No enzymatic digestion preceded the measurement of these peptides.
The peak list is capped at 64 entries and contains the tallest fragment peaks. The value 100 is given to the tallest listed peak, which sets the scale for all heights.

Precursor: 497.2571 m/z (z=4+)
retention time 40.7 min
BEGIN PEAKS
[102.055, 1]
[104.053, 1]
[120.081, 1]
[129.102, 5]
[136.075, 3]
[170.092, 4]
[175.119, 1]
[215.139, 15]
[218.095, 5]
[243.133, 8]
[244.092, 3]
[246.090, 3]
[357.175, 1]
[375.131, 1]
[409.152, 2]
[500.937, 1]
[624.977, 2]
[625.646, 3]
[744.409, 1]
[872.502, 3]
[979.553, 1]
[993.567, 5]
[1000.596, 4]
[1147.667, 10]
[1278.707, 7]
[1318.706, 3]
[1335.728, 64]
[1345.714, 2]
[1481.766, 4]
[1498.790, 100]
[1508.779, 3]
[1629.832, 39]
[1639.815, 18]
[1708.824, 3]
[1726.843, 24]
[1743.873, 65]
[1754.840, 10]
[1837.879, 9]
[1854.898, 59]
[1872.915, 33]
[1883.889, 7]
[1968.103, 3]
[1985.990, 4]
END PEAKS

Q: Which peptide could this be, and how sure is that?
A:
- LENMYGMFKKVNARER (very strong, 99%)

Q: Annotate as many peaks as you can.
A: imm E 102.055, imm M 104.053, imm F 120.081, imm Y 136.075, y1 175.119, a2 215.139, internal NM-28 218.095, b2 243.133, internal EN 244.092, internal NM 246.090, b3 357.175, internal ENM 375.131, internal NMY 409.152, y15^3+ 624.977, y6 744.409, y7 872.502, y8 1000.596, y9 1147.667, y10 1278.707, y11-17 1318.706, y11 1335.728, y12-17 1481.766, y12 1498.790, y13 1629.832, y14-17 1726.843, y14 1743.873, y15-18 1854.898, y15 1872.915, prec 1985.990

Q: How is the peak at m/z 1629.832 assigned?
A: m/z 1629.832 corresponds to y13, i.e. the last 13 residues (MYGMFKKVNARER), charge 1+.

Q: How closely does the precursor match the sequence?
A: Against the calculated m/z of 497.2567, the error is +0.9 ppm.

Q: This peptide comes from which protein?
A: 26S proteasome non-ATPase regulatory subunit 7 (PSMD7, Q3ZBD0), residues 75 to 90.

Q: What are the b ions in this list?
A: b2 and b3.